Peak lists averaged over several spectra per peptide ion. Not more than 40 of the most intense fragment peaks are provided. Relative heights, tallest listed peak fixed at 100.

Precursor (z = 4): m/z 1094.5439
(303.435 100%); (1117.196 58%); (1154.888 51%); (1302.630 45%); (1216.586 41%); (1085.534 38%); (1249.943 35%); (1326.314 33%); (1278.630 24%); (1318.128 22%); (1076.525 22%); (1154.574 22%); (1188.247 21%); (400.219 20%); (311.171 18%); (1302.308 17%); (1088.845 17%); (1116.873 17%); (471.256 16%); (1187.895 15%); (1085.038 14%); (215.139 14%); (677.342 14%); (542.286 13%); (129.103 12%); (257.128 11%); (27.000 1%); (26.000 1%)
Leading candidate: LTNAAASVSVISQEELQSSQYHDLAEALRSVEGVDVESGTGK [tentative]
Marked peaks: 677.342 (y7) | 1085.038 (y21²⁺) | 1116.873 (y31³⁺) | 1154.574 (y32³⁺ +I) | 1216.586 (y34³⁺ +SV) | 1278.630 (y36³⁺ +SV) | 1302.308 (y37³⁺ +A) | 215.139 (b2 +LT) | 400.219 (b4 +NA) | 471.256 (b5 +A) | 542.286 (b6 +A) | 129.103 (y1-H2O) | 1076.525 (y21-NH3²⁺) | 311.171 (b3-H2O) | 257.128 (NAA internal) | 1117.196 (y31³⁺ 13C) | 1302.630 (y37³⁺ 13C)

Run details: Sampled organism(s): Escherichia coli. Acquired with HCD fragmentation.